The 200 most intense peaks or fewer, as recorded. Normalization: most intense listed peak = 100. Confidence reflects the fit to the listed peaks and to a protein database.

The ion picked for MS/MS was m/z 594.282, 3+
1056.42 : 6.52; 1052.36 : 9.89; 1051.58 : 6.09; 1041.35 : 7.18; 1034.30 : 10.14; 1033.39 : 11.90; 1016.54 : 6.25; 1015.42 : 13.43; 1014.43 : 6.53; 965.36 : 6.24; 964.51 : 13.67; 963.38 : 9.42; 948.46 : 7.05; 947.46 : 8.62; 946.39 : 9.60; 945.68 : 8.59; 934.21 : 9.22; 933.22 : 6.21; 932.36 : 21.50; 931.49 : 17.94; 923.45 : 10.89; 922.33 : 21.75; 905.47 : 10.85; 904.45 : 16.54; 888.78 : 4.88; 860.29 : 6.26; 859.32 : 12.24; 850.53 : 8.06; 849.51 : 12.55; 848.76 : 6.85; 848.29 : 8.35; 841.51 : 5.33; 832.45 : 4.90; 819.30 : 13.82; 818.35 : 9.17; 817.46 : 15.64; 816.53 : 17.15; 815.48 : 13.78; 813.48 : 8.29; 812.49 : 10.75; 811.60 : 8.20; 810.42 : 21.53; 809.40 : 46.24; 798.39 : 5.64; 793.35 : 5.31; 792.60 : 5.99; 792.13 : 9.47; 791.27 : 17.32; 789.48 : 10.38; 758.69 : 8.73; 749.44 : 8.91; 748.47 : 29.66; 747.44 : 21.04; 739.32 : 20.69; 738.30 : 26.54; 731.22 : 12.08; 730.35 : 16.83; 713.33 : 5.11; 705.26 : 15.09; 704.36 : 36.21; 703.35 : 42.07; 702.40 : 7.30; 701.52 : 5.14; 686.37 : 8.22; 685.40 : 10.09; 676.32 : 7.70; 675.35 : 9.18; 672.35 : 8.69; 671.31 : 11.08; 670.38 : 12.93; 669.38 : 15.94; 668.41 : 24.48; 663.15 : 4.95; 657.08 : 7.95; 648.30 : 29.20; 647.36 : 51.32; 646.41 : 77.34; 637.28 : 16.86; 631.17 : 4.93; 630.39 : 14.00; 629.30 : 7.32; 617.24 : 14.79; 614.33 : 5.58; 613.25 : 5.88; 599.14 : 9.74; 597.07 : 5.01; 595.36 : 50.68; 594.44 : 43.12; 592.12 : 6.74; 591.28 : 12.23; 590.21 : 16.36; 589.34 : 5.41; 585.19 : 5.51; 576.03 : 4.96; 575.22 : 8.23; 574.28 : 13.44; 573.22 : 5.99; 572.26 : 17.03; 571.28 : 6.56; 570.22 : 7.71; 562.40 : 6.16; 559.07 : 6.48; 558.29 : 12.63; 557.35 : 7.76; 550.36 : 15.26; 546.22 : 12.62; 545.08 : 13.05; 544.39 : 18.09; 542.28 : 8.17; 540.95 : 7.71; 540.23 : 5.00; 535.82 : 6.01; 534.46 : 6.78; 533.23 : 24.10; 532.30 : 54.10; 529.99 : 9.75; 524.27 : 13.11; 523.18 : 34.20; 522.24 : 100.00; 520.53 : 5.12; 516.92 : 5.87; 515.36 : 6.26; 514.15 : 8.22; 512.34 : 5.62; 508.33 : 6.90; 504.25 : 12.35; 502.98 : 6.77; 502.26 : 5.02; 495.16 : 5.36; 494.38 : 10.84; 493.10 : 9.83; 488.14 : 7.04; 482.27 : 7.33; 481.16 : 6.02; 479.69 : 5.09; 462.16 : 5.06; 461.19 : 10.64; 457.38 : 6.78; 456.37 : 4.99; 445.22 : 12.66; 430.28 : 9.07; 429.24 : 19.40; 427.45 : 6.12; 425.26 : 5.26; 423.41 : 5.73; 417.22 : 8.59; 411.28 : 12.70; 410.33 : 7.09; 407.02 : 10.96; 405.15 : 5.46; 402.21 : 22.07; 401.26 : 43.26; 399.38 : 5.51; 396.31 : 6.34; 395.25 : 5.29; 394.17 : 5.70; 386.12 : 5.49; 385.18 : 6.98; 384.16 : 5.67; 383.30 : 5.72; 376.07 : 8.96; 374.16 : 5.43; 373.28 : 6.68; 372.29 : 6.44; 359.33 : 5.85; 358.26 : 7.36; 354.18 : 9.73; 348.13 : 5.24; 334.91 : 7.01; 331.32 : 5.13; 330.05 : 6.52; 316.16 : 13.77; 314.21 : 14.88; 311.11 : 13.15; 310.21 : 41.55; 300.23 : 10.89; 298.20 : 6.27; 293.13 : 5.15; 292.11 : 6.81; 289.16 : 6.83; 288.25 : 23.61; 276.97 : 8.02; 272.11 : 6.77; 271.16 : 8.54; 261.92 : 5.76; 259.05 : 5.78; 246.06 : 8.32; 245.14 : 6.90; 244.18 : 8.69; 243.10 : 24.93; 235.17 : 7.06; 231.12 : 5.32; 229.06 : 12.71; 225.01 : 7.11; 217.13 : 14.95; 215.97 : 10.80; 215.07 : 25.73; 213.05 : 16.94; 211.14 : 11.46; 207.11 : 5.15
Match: GMIEDALEIATDPDYK
Posterior probability: 0.99
PTMs: none; Formula: C77H121N17O29S; Calculated mass: 1779.8237 Da; Explained intensity: 16%; Backbone bonds with an ion: 9 of 15; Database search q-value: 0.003; Observed mass: 1779.824 Da; Order not fixed by the main ion series: G1-A6, Y15-K16
Fragment matches: 310.21 [y2], 425.26 [y3], 522.24 [y4], 637.28 [y5], 738.30 [y6], 809.40 [y7], 922.33 [y8], 1051.58 [y9], 617.24 [b6], 730.35 [b7], 859.32 [b8], 630.39 [b12^2+], 523.18 [y4 isotope], 810.42 [y7 isotope], 860.29 [b8 isotope], 923.45 [y8 isotope]

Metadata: Organism(s): Arabidopsis thaliana. Experimental condition: genotype: DCS6 overexpression (YFP tag); treatment: immunoprecipitation bait DCS6 (YFP tag). Protease used: trypsin. The instrument in this experiment was Orbitrap Fusion; ions were fragmented by HCD. MS2 resolution: low (0.5 m/z tolerance).